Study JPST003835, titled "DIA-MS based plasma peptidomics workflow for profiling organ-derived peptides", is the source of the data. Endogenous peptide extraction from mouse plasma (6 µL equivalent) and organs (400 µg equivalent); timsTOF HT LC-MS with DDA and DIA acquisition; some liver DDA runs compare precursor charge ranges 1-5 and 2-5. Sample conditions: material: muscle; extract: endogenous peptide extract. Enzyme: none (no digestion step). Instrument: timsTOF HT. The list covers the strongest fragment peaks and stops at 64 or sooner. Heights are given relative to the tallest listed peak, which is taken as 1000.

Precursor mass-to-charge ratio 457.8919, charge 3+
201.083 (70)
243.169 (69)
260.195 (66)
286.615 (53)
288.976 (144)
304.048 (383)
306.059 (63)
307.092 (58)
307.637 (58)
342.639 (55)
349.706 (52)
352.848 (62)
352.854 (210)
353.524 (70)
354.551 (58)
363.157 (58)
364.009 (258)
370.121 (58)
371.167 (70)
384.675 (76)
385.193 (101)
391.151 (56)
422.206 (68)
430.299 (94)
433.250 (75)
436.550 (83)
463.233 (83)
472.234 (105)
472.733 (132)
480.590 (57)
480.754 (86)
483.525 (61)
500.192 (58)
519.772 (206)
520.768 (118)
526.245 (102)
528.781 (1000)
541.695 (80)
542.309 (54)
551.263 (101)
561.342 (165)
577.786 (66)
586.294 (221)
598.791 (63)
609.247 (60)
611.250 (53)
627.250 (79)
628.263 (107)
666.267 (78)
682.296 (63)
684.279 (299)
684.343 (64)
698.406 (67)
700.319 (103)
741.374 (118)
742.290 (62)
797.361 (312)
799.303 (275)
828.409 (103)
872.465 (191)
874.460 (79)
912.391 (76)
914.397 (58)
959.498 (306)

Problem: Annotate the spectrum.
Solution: 260.195 y2 +KI | 430.299 y4 +GI | 561.342 y5 +M | 698.406 y6 +H | 349.706 y6^2 | 872.465 y8 +SS | 959.498 y9 +S | 528.781 y10^2 +P | 352.854 y10^3 | 586.294 y11^2 +D | 201.083 b2 +AE | 500.192 b5 +DPS | 243.169 y2-NH3 | 519.772 y10-H2O^2 | 577.786 y11-NH3^2

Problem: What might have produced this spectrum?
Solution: AEDPSSSHMGIKI (99%)